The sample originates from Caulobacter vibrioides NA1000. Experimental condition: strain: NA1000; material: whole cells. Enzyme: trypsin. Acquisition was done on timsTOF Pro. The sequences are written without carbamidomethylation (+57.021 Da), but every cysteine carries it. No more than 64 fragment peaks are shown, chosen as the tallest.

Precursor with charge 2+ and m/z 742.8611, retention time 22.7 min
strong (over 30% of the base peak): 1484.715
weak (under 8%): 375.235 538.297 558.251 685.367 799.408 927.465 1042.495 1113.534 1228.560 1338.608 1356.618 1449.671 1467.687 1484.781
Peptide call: KQDADQNFYTVR (confidence 99%)
Calculated mass: 1483.7056 Da
Mass error: +1.4 ppm
Intensity explained: 91%
Precursor neutral mass: 1483.708 Da
Fragment matches:
precursor: 1484.715
y11: 1356.618
y10: 1228.560
y7: 927.465
b5: 558.251
y4: 538.297
y8: 1042.495
y6: 799.408
y9: 1113.534
y11-H2O: 1338.608
y3: 375.235
y5: 685.367